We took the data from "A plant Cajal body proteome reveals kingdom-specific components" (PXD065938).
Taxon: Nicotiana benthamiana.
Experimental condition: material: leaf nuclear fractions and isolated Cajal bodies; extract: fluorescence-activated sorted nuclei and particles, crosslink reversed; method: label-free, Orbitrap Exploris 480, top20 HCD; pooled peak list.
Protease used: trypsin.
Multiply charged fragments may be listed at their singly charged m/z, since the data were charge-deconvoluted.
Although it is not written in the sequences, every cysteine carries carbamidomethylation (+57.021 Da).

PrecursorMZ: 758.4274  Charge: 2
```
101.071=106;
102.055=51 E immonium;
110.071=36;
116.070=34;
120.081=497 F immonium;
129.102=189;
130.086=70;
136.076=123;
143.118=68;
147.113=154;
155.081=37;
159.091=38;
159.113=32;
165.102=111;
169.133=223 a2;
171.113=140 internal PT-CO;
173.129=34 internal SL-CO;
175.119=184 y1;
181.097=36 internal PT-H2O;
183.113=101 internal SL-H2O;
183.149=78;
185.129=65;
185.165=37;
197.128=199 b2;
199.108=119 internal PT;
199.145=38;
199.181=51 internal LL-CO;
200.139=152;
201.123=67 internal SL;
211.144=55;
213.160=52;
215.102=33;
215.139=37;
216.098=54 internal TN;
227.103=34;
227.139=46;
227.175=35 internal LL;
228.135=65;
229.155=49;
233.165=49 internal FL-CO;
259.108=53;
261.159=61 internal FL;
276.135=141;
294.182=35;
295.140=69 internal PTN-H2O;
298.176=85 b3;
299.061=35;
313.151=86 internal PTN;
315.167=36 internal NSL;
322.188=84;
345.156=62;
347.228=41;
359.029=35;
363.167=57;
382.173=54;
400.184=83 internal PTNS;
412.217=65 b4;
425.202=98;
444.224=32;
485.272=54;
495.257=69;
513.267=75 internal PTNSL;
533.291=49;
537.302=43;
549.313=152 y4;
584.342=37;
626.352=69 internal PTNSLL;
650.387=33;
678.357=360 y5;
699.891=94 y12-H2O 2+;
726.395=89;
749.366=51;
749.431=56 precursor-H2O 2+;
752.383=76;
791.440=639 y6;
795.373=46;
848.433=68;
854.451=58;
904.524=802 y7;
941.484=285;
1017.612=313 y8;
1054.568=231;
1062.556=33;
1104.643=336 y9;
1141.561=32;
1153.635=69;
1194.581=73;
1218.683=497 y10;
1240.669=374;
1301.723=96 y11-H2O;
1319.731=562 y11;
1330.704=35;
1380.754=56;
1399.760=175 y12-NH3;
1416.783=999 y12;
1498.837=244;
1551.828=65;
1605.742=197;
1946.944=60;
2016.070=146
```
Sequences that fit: {"VPTNSLLIENFLR": "98%"}
Calculated mass: 1514.8457 Da | Explained intensity: 60% | Bonds covered: 10 of 12 | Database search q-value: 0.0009 | Residues the ladder does not order: N10-L12